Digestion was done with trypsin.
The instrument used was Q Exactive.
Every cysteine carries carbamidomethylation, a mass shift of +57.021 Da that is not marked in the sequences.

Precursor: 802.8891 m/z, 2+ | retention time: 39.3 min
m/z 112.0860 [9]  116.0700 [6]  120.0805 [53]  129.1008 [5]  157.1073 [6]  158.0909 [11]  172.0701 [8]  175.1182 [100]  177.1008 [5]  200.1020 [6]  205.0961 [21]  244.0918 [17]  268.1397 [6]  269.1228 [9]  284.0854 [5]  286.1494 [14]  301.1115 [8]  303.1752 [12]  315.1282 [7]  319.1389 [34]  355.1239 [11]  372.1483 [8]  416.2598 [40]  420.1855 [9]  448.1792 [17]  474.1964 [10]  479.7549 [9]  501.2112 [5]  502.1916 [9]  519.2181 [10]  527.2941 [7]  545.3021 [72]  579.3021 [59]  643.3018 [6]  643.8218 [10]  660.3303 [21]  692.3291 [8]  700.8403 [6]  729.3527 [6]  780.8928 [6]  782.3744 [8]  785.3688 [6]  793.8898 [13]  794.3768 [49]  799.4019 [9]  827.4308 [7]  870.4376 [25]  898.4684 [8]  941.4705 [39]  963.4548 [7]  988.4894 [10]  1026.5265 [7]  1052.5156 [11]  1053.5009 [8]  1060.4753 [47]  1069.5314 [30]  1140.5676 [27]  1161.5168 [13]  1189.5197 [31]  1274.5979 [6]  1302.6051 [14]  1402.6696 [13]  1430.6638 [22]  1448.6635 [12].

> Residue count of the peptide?
It contains 14 residues.

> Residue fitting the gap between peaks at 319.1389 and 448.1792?
Measured gap 129.0403 versus residue mass 129.0426: a match to glutamate (E).

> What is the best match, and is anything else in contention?
FGNEAQAARDELQR
Match confidence: high, 99%
Close rivals: -

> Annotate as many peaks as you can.
112.0860: imm. R-NH3
120.0805: imm. F
157.1073: y1-H2O
158.0909: y1-NH3
172.0701: int(GN)
175.1182: y1
177.1008: a2
200.1020: int(AQ)
205.0961: b2
244.0918: int(NE)
286.1494: y2-NH3
301.1115: int(GNE)
303.1752: y2
315.1282: int(NEA)
319.1389: b3
372.1483: int(GNEA)
416.2598: y3
420.1855: a4
448.1792: b4
479.7549: y8++
501.2112: b5-H2O
502.1916: b5-NH3
519.2181: b5
527.2941: y4-H2O
545.3021: y4
579.3021: y10++
643.3018: y5-NH3
643.8218: y11++
660.3303: y5
692.3291: y12-NH3++
700.8403: y12++
729.3527: y13++
793.8898: precursor-H2O++
794.3768: precursor-NH3++
799.4019: y6-NH3
870.4376: y7-NH3
941.4705: y8-NH3
1060.4753: b10
1069.5314: y9-NH3
1140.5676: y10-NH3
1161.5168: a11
1189.5197: b11
1302.6051: b12
1402.6696: a13
1430.6638: b13

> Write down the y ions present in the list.
y1, y2, y3, y4, y5, y8, y10, y11, y12 and y13.

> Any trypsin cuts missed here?
1, after R9.

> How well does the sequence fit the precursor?
Computed m/z 802.8924, giving -4.1 ppm error.